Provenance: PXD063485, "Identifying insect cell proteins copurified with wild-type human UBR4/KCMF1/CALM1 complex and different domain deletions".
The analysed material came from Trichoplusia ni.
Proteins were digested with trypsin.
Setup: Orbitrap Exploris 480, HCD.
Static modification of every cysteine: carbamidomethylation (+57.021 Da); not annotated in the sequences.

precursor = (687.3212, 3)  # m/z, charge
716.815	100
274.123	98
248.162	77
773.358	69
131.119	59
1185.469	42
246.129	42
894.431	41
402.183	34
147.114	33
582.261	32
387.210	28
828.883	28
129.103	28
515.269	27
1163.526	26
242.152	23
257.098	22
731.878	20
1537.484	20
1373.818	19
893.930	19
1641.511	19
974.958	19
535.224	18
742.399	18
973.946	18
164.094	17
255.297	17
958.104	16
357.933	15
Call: ICLQIGPDGRPECSGGDTK 90%
PTMs: only the fixed ones
Theoretical neutral mass: 2058.9463 Da
Error: -2.2 ppm
Species: Trichoplusia ni
Measured neutral mass: 2058.942 Da
Fragment matches: 129.103 (y(1)-H2O), 147.114 (y(1)), 242.152 (int(LQ)), 246.129 (a(2)), 248.162 (y(2)), 274.123 (b(2)), 387.210 (b(3)), 402.183 (int(CLQ)), 515.269 (b(4)), 582.261 (y(11) 2+), 716.815 (y(14) 2+), 773.358 (y(15) 2+), 828.883 (y(16)-NH3 2+), 893.930 (y(17) 2+), 894.431 (y(17) 2+ isotope), 973.946 (y(18) 2+), 1163.526 (y(11))